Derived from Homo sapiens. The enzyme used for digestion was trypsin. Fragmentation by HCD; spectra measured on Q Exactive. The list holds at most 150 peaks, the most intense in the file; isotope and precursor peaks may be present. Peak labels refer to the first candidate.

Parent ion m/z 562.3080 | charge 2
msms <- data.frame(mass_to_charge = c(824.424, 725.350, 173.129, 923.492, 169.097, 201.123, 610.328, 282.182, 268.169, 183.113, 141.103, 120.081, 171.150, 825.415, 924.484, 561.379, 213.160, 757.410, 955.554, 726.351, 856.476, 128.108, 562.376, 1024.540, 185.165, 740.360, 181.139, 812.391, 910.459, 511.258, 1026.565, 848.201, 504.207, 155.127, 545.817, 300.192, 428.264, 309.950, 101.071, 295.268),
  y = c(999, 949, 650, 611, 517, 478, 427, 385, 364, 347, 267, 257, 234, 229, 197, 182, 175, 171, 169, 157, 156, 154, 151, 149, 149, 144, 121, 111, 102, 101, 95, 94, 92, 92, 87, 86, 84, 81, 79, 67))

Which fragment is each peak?
181.139 y1 +R[Label:13C(6)] | 268.169 y2 +S | 511.258 y4 +NE | 610.328 y5 +V | 725.350 y6 +D | 824.424 y7 +V | 923.492 y8 +V | 1024.540 y9 +T | 201.123 b2 +VT | 300.192 b3 +V | 183.113 b2-H2O | 282.182 b3-H2O | 173.129 a2 | 726.351 y6 iso1

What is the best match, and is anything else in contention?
{"VTVVDVNESR[Label:13C(6)]": 0.99}